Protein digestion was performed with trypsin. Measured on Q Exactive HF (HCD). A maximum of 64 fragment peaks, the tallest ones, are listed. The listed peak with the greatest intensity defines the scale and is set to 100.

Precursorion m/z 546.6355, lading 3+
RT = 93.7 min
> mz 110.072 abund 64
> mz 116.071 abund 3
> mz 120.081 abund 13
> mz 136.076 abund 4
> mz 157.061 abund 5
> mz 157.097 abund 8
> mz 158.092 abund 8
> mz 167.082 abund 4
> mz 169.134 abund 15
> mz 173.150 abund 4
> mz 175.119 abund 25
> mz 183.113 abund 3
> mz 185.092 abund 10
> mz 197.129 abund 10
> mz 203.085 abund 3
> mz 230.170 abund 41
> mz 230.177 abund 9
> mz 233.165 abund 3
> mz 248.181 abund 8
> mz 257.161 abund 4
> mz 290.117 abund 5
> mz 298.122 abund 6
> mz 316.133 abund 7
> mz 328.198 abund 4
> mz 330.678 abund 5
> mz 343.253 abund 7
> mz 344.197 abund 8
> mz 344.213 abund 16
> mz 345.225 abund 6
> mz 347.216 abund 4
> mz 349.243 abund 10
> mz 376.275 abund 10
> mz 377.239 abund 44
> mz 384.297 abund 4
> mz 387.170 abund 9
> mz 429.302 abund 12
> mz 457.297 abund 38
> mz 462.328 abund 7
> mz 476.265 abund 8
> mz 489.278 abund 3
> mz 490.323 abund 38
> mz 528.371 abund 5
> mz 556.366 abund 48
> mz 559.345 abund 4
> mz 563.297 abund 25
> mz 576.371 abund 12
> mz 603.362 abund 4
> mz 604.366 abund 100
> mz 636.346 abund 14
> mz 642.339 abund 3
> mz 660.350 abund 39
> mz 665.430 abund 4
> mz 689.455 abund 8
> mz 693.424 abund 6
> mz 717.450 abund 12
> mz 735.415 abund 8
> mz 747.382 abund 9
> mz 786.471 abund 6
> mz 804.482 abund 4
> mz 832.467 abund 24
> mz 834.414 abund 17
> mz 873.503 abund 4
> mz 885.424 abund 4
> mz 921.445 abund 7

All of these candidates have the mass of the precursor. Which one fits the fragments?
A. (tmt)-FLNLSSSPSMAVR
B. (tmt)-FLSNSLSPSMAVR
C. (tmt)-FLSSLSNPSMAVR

A fits best.

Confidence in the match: high, 99%
Peak identities:
175.119  y1
345.225  y3
476.265  y4
563.297  y5
660.350  y6
330.678  y6^2
747.382  y7
834.414  y8
921.445  y9
377.239  b1
490.323  b2
604.366  b3
717.450  b4
804.482  b5
158.092  y1-NH3
257.161  y2-NH3
328.198  y3-NH3
642.339  y6-H2O
786.471  b5-H2O
873.503  b6-H2O
349.243  a1
462.328  a2
576.371  a3
689.455  a4
157.097  internal SP-CO
167.082  internal SP-H2O
185.092  internal SP
203.085  internal MA
290.117  internal SMA
298.122  internal PSM-H2O
316.133  internal PSM
387.170  internal PSMA
120.081  immonium F
230.170  tag ion